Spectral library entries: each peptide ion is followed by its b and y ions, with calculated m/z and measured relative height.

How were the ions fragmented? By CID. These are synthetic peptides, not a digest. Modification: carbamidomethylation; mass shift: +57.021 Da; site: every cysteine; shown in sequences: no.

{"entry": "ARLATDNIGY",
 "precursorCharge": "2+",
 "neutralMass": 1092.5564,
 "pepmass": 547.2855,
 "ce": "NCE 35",
 "ions": [[182.081, 21, "y1"], [228.146, 3, "b2"], [239.103, 51, "y2"], [341.230, 2, "b3"], [352.187, 6, "y3"], [371.696, 1, "b7++"], [412.267, 10, "b4"], [428.238, 14, "b8++"], [456.749, 44, "b9++"], [466.230, 4, "y4"], [513.314, 7, "b5"], [581.257, 4, "y5"], [628.341, 6, "b6"], [682.304, 6, "y6"], [742.384, 17, "b7"], [753.341, 2, "y7"], [855.468, 100, "b8"], [866.425, 4, "y8"], [912.490, 44, "b9"]]}

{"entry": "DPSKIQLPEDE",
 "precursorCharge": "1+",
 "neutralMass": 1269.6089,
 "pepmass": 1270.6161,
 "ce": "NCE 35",
 "ions": [[428.214, 2, "b4"], [489.183, 7, "y4"], [541.298, 5, "b5"], [602.267, 3, "y5"], [669.357, 8, "b6"], [730.325, 4, "y6"], [782.441, 70, "b7"], [843.409, 3, "y7"], [879.493, 1, "b8"], [971.504, 8, "y8"], [1008.536, 16, "b9"], [1058.536, 18, "y9"], [1123.563, 21, "b10"], [1155.589, 100, "y10"]]}

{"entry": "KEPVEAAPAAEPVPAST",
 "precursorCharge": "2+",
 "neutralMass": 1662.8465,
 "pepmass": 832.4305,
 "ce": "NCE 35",
 "ions": [[375.187, 37, "y4"], [454.266, 2, "b4"], [571.309, 19, "y6"], [583.309, 3, "b5"], [645.340, 3, "b13++"], [654.346, 7, "b6"], [693.867, 1, "b14++"], [700.351, 6, "y7"], [725.383, 40, "b7"], [729.385, 13, "b15++"], [771.388, 2, "y8"], [772.901, 20, "b16++"], [822.436, 2, "b8"], [893.473, 8, "b9"], [939.478, 43, "y10"], [964.510, 13, "b10"], [1010.515, 8, "y11"], [1081.552, 3, "y12"], [1093.552, 35, "b11"], [1210.595, 3, "y13"], [1289.674, 100, "b13"], [1406.716, 3, "y15"]]}

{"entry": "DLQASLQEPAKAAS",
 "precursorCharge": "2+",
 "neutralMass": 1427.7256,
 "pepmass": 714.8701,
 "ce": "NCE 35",
 "ions": [[357.177, 2, "b3"], [376.219, 2, "y4"], [428.214, 4, "b4"], [515.246, 3, "b5"], [544.309, 15, "y6"], [591.312, 9, "b11++"], [600.815, 6, "y12++"], [626.830, 50, "b12++"], [628.330, 6, "b6"], [657.357, 13, "y13++"], [662.349, 100, "b13++"], [673.352, 16, "y7"], [756.389, 8, "b7"], [801.410, 4, "y8"], [885.431, 17, "b8"], [914.494, 3, "y9"], [1001.526, 5, "y10"], [1053.521, 4, "b10"], [1072.563, 5, "y11"], [1181.616, 6, "b11"], [1252.653, 7, "b12"]]}

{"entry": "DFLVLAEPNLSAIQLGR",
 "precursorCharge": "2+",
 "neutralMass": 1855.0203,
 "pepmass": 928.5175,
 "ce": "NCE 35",
 "ions": [[345.224, 4, "y3"], [376.187, 9, "b3"], [429.264, 3, "y8++"], [473.283, 13, "y4"], [475.255, 10, "b4"], [486.285, 3, "y9++"], [534.812, 3, "y10++"], [586.367, 9, "y5"], [588.339, 15, "b5"], [599.333, 6, "y11++"], [634.852, 4, "y12++"], [657.404, 10, "y6"], [659.376, 16, "b6"], [691.394, 7, "y13++"], [740.928, 21, "y14++"], [744.436, 16, "y7"], [788.419, 55, "b7"], [797.470, 18, "y15++"], [857.520, 19, "y8"], [871.004, 25, "y16++"], [885.472, 66, "b8"], [971.563, 9, "y9"], [999.515, 7, "b9"], [1068.616, 100, "y10"], [1112.599, 13, "b10"], [1197.659, 42, "y11"], [1199.631, 9, "b11"], [1268.696, 27, "y12"], [1270.668, 24, "b12"], [1381.780, 15, "y13"], [1383.752, 10, "b13"], [1511.810, 4, "b14"], [1624.895, 7, "b15"], [1681.916, 3, "b16"]]}

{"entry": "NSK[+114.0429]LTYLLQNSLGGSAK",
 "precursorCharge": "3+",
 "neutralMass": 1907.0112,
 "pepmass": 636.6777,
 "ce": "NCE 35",
 "ions": [[202.082, 3, "b2"], [218.150, 3, "y2"], [305.182, 5, "y3"], [329.680, 2, "b5++"], [362.203, 9, "y4"], [367.196, 3, "y8++"], [411.211, 2, "b6++"], [419.225, 45, "y5"], [431.225, 19, "y9++"], [444.220, 14, "b3"], [467.753, 20, "b7++"], [487.767, 27, "y10++"], [524.295, 33, "b8++"], [532.309, 33, "y6"], [544.309, 21, "y11++"], [557.304, 20, "b4"], [588.325, 33, "b9++"], [619.341, 52, "y7"], [625.841, 40, "y12++"], [645.346, 4, "b10++"], [658.352, 16, "b5"], [676.364, 28, "y13++"], [688.862, 26, "b11++"], [733.384, 100, "y8"], [745.404, 26, "b12++"], [773.915, 10, "b13++"], [802.426, 9, "b14++"], [821.415, 17, "b6"], [845.942, 18, "b15++"], [853.975, 22, "y15++"], [861.442, 62, "y9"], [881.460, 9, "b16++"], [897.491, 9, "y16++"], [934.499, 32, "b7"], [974.527, 16, "y10"], [1047.583, 16, "b8"], [1087.611, 2, "y11"], [1175.642, 3, "b9"]]}

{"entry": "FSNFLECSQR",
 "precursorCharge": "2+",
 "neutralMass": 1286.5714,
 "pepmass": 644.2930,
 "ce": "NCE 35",
 "ions": [[235.108, 4, "b2"], [303.178, 7, "y2"], [349.151, 12, "b3"], [390.210, 20, "y3"], [470.221, 4, "y7++"], [496.219, 20, "b4"], [527.243, 26, "y8++"], [550.240, 56, "y4"], [570.759, 10, "y9++"], [609.303, 28, "b5"], [679.283, 100, "y5"], [738.346, 14, "b6"], [792.367, 81, "y6"], [898.376, 7, "b7"], [939.435, 28, "y7"], [985.408, 2, "b8"], [1053.478, 16, "y8"], [1113.467, 5, "b9"], [1140.510, 3, "y9"]]}

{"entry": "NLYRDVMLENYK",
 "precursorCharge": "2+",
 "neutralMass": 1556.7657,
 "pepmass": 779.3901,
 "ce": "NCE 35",
 "ions": [[228.134, 2, "b2"], [310.176, 24, "y2"], [391.198, 5, "b3"], [424.219, 36, "y3"], [503.263, 3, "b8++"], [506.244, 2, "y8++"], [547.299, 11, "b4"], [553.262, 28, "y4"], [567.784, 4, "b9++"], [584.295, 2, "y9++"], [624.806, 4, "b10++"], [662.326, 38, "b5"], [666.346, 38, "y5"], [706.337, 25, "b11++"], [722.369, 7, "y11++"], [761.394, 56, "b6"], [797.386, 15, "y6"], [892.435, 62, "b7"], [896.455, 23, "y7"], [1005.519, 82, "b8"], [1011.482, 10, "y8"], [1134.561, 100, "b9"], [1167.583, 5, "y9"], [1248.604, 59, "b10"], [1330.646, 4, "y10"], [1411.667, 34, "b11"]]}